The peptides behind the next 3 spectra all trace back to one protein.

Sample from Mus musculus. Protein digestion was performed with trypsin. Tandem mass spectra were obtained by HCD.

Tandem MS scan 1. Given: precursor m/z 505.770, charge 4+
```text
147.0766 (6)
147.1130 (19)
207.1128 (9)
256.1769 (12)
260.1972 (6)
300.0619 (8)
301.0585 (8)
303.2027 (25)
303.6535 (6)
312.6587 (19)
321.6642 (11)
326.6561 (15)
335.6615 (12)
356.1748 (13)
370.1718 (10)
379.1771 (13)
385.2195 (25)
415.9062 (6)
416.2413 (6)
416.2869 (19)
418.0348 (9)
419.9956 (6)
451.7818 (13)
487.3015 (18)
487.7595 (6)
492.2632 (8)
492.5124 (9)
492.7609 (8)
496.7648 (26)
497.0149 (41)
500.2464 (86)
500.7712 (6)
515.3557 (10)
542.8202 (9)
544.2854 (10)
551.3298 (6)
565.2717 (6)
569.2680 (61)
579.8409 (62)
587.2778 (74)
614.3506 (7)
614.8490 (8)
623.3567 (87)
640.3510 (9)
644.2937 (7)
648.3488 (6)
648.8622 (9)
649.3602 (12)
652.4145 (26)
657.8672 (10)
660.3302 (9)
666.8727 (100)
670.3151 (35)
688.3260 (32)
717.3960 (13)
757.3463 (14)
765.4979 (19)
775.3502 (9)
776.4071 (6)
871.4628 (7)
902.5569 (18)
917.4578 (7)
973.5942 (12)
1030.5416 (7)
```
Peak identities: 147.1130 is y_1, 256.1769 is b_2, 303.2027 is y_3, 335.6615 is b_6-H2O 2+, 379.1771 is b_7-H2O 2+, 385.2195 is b_3, 415.9062 is y_12 3+, 416.2413 is y_12 3+ M+1, 416.2869 is y_4, 451.7818 is y_8 2+, 487.3015 is y_9 2+, 500.2464 is b_4, 515.3557 is y_5, 542.8202 is y_10-NH3 2+, 551.3298 is y_10 2+, 569.2680 is b_5-H2O, 579.8409 is y_11 2+, 587.2778 is b_5, 614.3506 is y_12-H2O 2+, 614.8490 is y_12-NH3 2+, 623.3567 is y_12 2+, 652.4145 is y_6, 657.8672 is y_13-H2O 2+, 660.3302 is a_6, 666.8727 is y_13 2+, 670.3151 is b_6-H2O, 688.3260 is b_6, 717.3960 is y_14 2+, 757.3463 is b_7-H2O, 765.4979 is y_7, 902.5569 is y_8, 973.5942 is y_9
Putative IDs: {"RVEDSTSSGQAHIHVIGVK": "almost certain"}

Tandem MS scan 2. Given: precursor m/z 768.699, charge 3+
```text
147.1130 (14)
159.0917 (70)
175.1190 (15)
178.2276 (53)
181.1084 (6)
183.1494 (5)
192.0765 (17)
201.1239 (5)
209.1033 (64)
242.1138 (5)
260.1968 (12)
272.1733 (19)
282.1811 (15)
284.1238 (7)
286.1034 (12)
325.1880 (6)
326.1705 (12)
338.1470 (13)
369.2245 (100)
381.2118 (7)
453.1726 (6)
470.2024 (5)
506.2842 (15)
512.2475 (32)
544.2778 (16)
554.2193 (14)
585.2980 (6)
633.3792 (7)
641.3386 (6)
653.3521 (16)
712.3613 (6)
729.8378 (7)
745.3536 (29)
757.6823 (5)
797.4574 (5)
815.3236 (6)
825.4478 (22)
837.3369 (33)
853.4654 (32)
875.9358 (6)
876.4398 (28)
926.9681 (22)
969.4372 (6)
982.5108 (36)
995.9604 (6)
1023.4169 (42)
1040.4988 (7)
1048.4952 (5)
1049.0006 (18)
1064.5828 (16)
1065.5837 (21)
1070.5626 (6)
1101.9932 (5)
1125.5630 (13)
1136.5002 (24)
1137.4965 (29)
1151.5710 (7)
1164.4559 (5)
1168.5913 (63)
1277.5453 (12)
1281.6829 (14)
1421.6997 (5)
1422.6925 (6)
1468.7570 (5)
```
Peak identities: 159.0917 is immonium W, 175.1190 is y_1, 181.1084 is a_2, 201.1239 is internal SL, 209.1033 is b_2, 272.1733 is y_2, 284.1238 is internal PGE, 338.1470 is b_3, 369.2245 is y_3, 453.1726 is b_4, 470.2024 is internal PGEW, 506.2842 is y_4, 554.2193 is b_5, 641.3386 is y_10 2+, 653.3521 is y_5, 837.3369 is b_8, 853.4654 is y_7, 875.9358 is y_14 2+, 982.5108 is y_8, 1023.4169 is b_9, 1048.4952 is y_17 2+, 1136.5002 is b_10, 1137.4965 is b_10 M+1, 1151.5710 is y_9-NH3, 1168.5913 is y_9, 1281.6829 is y_10
Putative IDs: {"AHEDTPGEWIWESLFHPPR": "almost certain"}

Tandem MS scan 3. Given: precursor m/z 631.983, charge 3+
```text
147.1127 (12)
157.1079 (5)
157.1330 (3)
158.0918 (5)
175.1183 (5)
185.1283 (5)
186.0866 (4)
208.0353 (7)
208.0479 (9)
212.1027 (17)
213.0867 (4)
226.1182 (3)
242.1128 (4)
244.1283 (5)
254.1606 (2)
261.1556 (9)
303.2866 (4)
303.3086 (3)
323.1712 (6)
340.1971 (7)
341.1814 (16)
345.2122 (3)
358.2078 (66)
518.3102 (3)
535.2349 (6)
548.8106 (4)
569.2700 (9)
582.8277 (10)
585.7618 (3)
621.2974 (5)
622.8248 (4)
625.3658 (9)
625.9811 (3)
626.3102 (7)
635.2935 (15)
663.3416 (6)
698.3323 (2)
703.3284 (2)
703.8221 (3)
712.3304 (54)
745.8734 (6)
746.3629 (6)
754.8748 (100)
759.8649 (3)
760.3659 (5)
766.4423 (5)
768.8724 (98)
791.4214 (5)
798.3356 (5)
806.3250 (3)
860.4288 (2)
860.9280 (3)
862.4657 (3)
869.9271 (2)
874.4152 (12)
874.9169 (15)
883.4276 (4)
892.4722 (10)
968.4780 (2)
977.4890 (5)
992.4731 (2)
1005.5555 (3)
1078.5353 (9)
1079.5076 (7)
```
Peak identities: 147.1127 is y_1, 212.1027 is internal PN, 244.1283 is y_2-NH3, 254.1606 is b_2, 261.1556 is y_2, 340.1971 is y_3-H2O, 341.1814 is y_3-NH3, 358.2078 is y_3, 535.2349 is b_9 2+, 548.8106 is y_10 2+, 569.2700 is b_5, 585.7618 is b_10 2+, 625.3658 is y_6, 625.9811 is parent-H2O 3+, 626.3102 is parent-NH3 3+, 635.2935 is b_11 2+, 663.3416 is y_12 2+, 703.3284 is b_13-H2O 2+, 703.8221 is b_13-NH3 2+, 712.3304 is b_13 2+, 759.8649 is b_14-H2O 2+, 760.3659 is b_14-NH3 2+, 768.8724 is b_14 2+, 798.3356 is b_7, 874.4152 is b_16 2+, 874.9169 is b_16 2+ M+1
Putative IDs: {"RPAEDNDRDTVPGIPNK": "almost certain"}

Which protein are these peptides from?
AT-rich interactive domain-containing protein 2 (Arid2, E9Q7E2).